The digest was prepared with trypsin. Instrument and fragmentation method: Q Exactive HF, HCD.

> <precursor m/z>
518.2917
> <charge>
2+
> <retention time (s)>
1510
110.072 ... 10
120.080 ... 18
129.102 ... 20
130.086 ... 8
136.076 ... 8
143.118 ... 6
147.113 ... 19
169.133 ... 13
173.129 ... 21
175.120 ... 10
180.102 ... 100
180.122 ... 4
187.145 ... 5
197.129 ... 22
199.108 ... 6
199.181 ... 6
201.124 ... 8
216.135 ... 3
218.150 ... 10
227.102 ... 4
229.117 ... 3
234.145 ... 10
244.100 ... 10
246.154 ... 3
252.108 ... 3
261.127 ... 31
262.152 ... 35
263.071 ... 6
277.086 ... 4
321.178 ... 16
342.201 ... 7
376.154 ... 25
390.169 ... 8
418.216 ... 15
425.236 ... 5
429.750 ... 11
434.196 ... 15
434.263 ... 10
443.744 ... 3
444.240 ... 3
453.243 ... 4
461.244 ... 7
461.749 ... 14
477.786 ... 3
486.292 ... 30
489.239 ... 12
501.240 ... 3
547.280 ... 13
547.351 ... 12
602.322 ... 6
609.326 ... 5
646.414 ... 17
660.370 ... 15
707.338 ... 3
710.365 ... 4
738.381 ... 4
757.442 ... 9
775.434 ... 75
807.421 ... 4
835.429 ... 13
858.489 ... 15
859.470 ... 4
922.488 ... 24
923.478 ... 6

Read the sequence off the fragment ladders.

Precursor: m/z 518.2917; charge: 2+; neutral mass: 1034.569 Da.

Start at 19.018 (water plus a proton) and follow the y series from the C-terminus:
y1 147.113: +128.095 = K
y2 234.145: +87.032 = S
y3 321.178: +87.033 = S
y4 434.263: +113.085 = L/I
y5 547.351: +113.088 = L/I
y6 646.414: +99.063 = V
y8 922.488: +276.074 = a gap consistent with E + M(+15.99)
The gap from the last y ion to the whole peptide (MH+) is 113.09, which corresponds to L/I

Here is the b series, read from the N-terminus and starting from a proton (1.007):
b2 261.127: +260.120 = a gap consistent with L/I + M(+15.99), or P + Y
b3 390.169: +129.042 = E
b4 489.239: +99.070 = V
b5 602.322: +113.083 = L/I

b 261.127 plus y 922.488 differs from the neutral mass plus two protons by 147.03 = M(+15.99)

It matches LM[Oxidation]EVLLSSK, which is 1034.568 Da by calculation. The ladders do not distinguish L from I.

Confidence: near certain, 99%
Annotation:
147.113  y1 +K
234.145  y2 +S
321.178  y3 +S
434.263  y4 +L
547.351  y5 +L
646.414  y6 +V
922.488  y8 +M[Oxidation]E
461.749  y8^2
261.127  b2 +LM[Oxidation]
390.169  b3 +E
489.239  b4 +V
602.322  b5 +L
129.102  y1-18
130.086  y1-17
216.135  y2-18
757.442  y7-18
858.489  y8-64
429.750  y8-64^2
453.243  y8-17^2
197.129  b2-64
461.244  a4
486.292  precursor-64^2
342.201  internal EVL
376.154  internal M[Oxidation]EV